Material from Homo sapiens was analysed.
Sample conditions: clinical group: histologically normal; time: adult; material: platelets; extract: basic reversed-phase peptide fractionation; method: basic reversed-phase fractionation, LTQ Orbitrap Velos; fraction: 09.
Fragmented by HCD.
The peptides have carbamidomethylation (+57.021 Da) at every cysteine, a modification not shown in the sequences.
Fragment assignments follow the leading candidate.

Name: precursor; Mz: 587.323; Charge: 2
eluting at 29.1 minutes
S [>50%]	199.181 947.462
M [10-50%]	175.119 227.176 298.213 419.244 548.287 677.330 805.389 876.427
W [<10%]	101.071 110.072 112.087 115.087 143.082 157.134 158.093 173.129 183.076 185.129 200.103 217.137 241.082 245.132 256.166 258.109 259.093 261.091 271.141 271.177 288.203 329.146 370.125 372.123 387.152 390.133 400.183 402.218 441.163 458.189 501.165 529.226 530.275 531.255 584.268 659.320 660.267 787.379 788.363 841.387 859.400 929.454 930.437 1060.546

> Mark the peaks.
175.119 is y1 +R; 288.203 is y2 +L; 419.244 is y3 +M; 548.287 is y4 +E; 677.330 is y5 +E; 805.389 is y6 +Q; 876.427 is y7 +A; 947.462 is y8 +A; 1060.546 is y9 +I; 227.176 is b2 +II; 298.213 is b3 +A; 158.093 is y1-NH3; 271.177 is y2-NH3; 402.218 is y3-NH3; 530.275 is y4-H2O; 531.255 is y4-NH3; 659.320 is y5-H2O; 787.379 is y6-H2O; 788.363 is y6-NH3; 859.400 is y7-NH3; 929.454 is y8-H2O; 930.437 is y8-NH3; 199.181 is a2; 115.087 is AA-CO internal; 143.082 is AA internal; 157.134 is IA-CO internal; 185.129 is IA internal; 200.103 is AQ internal; 217.137 is ML-CO internal; 241.082 is EE-H2O internal; 245.132 is ML internal; 256.166 is IAA internal; 258.109 is QE internal; 259.093 is EE internal; 261.091 is EM internal; 271.141 is AAQ internal; 329.146 is AQE internal; 372.123 is EEM-H2O internal; 387.152 is QEE internal; 390.133 is EEM internal; 400.183 is AAQE internal; 458.189 is AQEE internal; 101.071 is imm Q; 112.087 is imm R-NH3

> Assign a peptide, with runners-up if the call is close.
IIAAQEEMLR
Match confidence: 0.99